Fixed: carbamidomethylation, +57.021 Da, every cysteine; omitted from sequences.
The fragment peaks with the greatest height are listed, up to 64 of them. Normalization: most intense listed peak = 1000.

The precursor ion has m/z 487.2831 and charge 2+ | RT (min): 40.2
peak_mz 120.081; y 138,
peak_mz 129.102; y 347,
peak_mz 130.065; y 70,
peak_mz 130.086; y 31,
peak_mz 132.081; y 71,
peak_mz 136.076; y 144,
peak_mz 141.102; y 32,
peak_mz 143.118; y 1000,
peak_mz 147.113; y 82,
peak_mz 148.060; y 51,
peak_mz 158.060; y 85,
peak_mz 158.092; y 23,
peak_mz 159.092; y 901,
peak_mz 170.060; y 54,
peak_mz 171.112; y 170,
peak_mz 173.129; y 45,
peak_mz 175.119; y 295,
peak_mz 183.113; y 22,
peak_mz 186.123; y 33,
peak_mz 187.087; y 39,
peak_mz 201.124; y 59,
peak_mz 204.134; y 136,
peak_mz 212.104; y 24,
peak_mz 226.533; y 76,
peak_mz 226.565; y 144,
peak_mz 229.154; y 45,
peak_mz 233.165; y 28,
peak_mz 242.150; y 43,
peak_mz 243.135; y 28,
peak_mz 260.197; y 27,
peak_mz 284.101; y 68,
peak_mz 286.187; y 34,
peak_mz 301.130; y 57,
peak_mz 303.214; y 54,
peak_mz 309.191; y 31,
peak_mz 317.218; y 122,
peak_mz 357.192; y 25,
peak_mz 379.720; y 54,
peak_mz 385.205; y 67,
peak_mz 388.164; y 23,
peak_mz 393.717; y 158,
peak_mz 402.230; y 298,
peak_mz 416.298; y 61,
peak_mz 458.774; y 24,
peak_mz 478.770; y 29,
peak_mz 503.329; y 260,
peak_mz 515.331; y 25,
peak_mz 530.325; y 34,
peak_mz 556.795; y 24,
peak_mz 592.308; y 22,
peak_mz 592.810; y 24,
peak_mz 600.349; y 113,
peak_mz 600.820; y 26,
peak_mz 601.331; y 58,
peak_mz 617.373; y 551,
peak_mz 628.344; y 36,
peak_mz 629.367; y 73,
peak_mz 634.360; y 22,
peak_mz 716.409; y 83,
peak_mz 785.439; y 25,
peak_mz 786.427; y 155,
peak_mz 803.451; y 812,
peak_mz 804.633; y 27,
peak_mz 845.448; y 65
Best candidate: GIWNSLKR
Conf.: 99%
Molecular formula: C44H72N14O11
Monoisotopic mass: 972.5505 Da
Share of listed intensity explained: 67%
Bonds covered: 7 of 7
Protein: Aldo/keto reductase (CBS1_02535, A0ABX5QQV1)
Precursor neutral mass: 972.552 Da
Termini: one end was not made by the enzyme
Assigned peaks: 143.118 [a2]; 158.092 [y1-17]; 159.092 [immonium W]; 171.112 [b2]; 173.129 [internal SL-28]; 175.119 [y1]; 183.113 [internal SL-18]; 201.124 [internal SL]; 286.187 [y2-17]; 301.130 [internal WN]; 303.214 [y2]; 309.191 [y5^2]; 357.192 [b3]; 388.164 [internal WNS]; 393.717 [y6-17^2]; 402.230 [y6^2]; 416.298 [y3]; 458.774 [y7^2]; 478.770 [parent-17^2]; 503.329 [y4]; 600.349 [y5-17]; 617.373 [y5]; 785.439 [y6-18]; 786.427 [y6-17]; 803.451 [y6]

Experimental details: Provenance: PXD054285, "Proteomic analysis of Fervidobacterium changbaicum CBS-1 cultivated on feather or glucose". The material is from Fervidobacterium changbaicum. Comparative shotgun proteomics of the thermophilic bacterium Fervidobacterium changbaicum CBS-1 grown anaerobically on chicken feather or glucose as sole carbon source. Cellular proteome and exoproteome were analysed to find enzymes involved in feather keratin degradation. Sample details: strain: CBS-1; genome: CP026721. The proteins were cleaved with trypsin. Mass spectrometer used: Orbitrap Exploris 480.